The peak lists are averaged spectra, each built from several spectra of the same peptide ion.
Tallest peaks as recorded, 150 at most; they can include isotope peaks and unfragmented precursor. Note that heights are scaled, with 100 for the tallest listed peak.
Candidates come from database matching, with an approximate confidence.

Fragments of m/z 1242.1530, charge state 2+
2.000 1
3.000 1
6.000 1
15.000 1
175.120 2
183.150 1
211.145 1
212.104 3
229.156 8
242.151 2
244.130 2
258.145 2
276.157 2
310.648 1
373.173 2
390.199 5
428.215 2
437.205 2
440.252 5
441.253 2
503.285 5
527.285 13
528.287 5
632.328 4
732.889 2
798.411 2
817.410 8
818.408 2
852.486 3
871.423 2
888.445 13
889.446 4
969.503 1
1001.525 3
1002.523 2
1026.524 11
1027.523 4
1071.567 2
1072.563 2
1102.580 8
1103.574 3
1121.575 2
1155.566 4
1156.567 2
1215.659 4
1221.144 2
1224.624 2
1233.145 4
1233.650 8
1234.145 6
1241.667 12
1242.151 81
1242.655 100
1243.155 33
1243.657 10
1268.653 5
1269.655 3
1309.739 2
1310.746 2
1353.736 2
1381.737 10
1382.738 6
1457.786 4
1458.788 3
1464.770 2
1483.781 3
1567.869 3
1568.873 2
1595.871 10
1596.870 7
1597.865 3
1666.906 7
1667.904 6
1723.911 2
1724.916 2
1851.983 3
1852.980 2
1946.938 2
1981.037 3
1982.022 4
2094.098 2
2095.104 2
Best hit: LQVGERDLDEIITIAGQELNEK
Estimated probability: 99%
PTMs: none; Elemental formula: C106H179N29O39; Bond coverage: 15 of 21; Order taken from the database: L1-Q2, V3-E5, R6-D7, L8-D9, E21-K22
Peak identities:
  242.151 b2
  258.145 y2-H2O
  276.157 y2
  373.173 y3-NH3
  390.199 y3
  428.215 int GQEL
  503.285 y4
  527.285 b5
  528.287 b5 M+1
  632.328 y5
  732.889 b13-H2O(2+)
  798.411 b7
  817.410 y7
  818.408 y7 M+1
  871.423 y8-NH3
  888.445 y8
  889.446 y8 M+1
  1001.525 y9
  1002.523 y9 M+1
  1026.524 b9
  1027.523 b9 M+1
  1102.580 y10
  1103.574 y10 M+1
  1121.575 y20(2+)
  1155.566 b10
  1156.567 b10 M+1
  1215.659 y11
  1233.145 prec-H2O(2+)
  1233.650 prec-NH3(2+)
  1234.145 prec-NH3(2+) M+1
  1242.151 prec(2+)
  1242.655 prec(2+) M+1
  1243.155 prec(2+) M+2
  1243.657 prec(2+) M+3
  1268.653 b11
  1269.655 b11 M+1
  1353.736 a12
  1381.737 b12
  1382.738 b12 M+1
  1457.786 y13
  1458.788 y13 M+1
  1464.770 b13-H2O
  1567.869 a14
  1568.873 a14 M+1
  1595.871 b14
  1596.870 b14 M+1
  1597.865 b14 M+2
  1666.906 b15
  1667.904 b15 M+1
  1723.911 b16
  1724.916 b16 M+1
  1851.983 b17
  1852.980 b17 M+1
  1981.037 b18
  1982.022 b18 M+1
  2094.098 b19
  2095.104 b19 M+1

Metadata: The sample analysed here came from Escherichia coli. The fragments were produced by HCD.